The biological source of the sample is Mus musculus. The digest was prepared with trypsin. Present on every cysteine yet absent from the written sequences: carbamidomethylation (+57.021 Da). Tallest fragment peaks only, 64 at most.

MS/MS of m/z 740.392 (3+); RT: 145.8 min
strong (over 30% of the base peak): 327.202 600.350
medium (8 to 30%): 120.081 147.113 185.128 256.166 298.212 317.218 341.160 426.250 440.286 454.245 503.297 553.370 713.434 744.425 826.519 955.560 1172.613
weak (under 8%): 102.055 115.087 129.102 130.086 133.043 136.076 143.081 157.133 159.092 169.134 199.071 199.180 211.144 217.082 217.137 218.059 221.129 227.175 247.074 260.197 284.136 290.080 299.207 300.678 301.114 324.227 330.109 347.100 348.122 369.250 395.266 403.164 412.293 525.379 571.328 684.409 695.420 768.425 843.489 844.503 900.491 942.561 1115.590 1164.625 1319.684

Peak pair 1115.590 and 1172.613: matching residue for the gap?
The interval measures 57.023 and matches glycine (G), residue mass 57.021.

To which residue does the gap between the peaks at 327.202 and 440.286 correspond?
A difference of 113.084 is observed; it matches leucine or isoleucine (L/I), residue mass 113.084.

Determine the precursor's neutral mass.
With 1.00728 as the proton mass, (m/z − 1.00728) × 3 = 2218.154 Da.

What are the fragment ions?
[(147.113, "y1 +K"), (260.197, "y2 +I"), (317.218, "y3 +G"), (503.297, "y4 +W"), (600.350, "y5 +P"), (300.678, "y5^2"), (713.434, "y6 +L"), (826.519, "y7 +L"), (955.560, "y8 +E"), (1115.590, "y9 +C"), (1172.613, "y10 +G"), (1319.684, "y11 +F"), (143.081, "b2 +AA"), (256.166, "b3 +I"), (327.202, "b4 +A"), (440.286, "b5 +L"), (553.370, "b6 +L"), (684.409, "b7 +M"), (900.491, "b9 +DT"), (129.102, "y1-H2O"), (130.086, "y1-NH3"), (299.207, "y3-H2O"), (115.087, "a2"), (412.293, "a5"), (525.379, "a6"), (157.133, "int(AI-CO)"), (185.128, "int(AI)"), (199.071, "int(DT-H2O)"), (199.180, "int(LL-CO)"), (211.144, "int(LP)"), (217.082, "int(DT)"), (218.059, "int(GC)"), (227.175, "int(LL)"), (247.074, "int(MD)"), (290.080, "int(CE)"), (298.212, "int(IAL)"), (324.227, "int(LLP)"), (330.109, "int(MDT-H2O)"), (341.160, "int(PWG)"), (347.100, "int(GCE)"), (348.122, "int(MDT)"), (369.250, "int(AIAL)"), (403.164, "int(CEL)"), (454.245, "int(LPWG)"), (102.055, "Imm-E"), (120.081, "Imm-F"), (133.043, "Imm-C(cam)"), (159.092, "Imm-W")]

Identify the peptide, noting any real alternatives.
AAIALLMDTFGCELLPWGIK [99%]